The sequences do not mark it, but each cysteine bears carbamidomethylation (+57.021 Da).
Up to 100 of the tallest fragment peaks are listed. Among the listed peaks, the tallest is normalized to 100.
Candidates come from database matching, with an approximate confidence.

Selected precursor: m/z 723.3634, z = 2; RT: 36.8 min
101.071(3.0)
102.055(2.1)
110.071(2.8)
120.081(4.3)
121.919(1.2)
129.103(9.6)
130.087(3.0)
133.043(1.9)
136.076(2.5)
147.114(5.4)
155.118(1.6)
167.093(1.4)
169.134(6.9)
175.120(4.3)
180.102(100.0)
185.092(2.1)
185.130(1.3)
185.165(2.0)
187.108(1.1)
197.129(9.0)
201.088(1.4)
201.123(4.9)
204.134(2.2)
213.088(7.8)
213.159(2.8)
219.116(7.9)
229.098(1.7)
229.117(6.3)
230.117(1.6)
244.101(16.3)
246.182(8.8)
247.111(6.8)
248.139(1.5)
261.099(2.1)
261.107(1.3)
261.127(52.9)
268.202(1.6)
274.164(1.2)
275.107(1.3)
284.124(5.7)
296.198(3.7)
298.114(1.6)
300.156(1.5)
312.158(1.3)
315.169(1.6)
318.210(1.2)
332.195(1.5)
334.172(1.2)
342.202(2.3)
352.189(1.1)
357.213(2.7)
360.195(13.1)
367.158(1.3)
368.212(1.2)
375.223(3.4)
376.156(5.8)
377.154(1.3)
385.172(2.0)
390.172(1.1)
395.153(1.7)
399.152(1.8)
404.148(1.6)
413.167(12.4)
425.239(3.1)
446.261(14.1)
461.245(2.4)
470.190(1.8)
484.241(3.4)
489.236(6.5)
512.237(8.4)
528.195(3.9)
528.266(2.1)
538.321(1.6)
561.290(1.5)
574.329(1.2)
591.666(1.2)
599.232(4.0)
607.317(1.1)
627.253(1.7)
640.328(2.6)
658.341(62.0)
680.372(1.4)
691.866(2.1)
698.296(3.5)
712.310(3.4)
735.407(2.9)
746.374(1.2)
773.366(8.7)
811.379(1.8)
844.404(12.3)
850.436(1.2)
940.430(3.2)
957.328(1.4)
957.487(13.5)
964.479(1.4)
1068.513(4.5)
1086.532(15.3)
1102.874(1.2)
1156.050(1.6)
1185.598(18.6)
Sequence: LM[Oxidation]VELADPDAEVK, 99%
Modified residues: oxidation on M2 | Bond coverage: 11 of 12 | Neutral mass: 1444.712 Da | Order not shown by the fragments: L1-M2
Labelled peaks: 102.055 -> immonium E | 129.103 -> y1-H2O | 130.087 -> y1-NH3 | 147.114 -> y1 | 185.092 -> internal DP-CO | 185.130 -> internal LA | 197.129 -> b2-CH4SO | 201.088 -> internal AE | 201.123 -> internal VE-CO | 213.088 -> internal DP | 219.116 -> internal M[Oxidation]V-CO | 229.117 -> internal VE | 246.182 -> y2 | 247.111 -> internal M[Oxidation]V | 261.127 -> b2 | 284.124 -> internal ADP | 296.198 -> b3-CH4SO | 300.156 -> internal LAD | 342.202 -> internal VEL | 357.213 -> y3-H2O | 360.195 -> b3 | 375.223 -> y3 | 376.156 -> internal M[Oxidation]VE | 399.152 -> internal ADPD | 413.167 -> internal PDAE | 425.239 -> b4-CH4SO | 446.261 -> y4 | 461.245 -> a4 | 489.236 -> b4 | 512.237 -> internal PDAEV | 538.321 -> b5-CH4SO | 561.290 -> y5 | 640.328 -> y6-H2O | 658.341 -> y6 | 773.366 -> y7 | 844.404 -> y8 | 957.487 -> y9 | 1068.513 -> y10-H2O | 1086.532 -> y10 | 1185.598 -> y11

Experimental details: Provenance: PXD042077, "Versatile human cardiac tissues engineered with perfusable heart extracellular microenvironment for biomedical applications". The sample was sourced from Sus scrofa domesticus. Conditions of this sample: material: decellularized heart extracellular matrix hydrogel. Enzyme used for proteolysis: trypsin. Acquired on Q Exactive HF with HCD.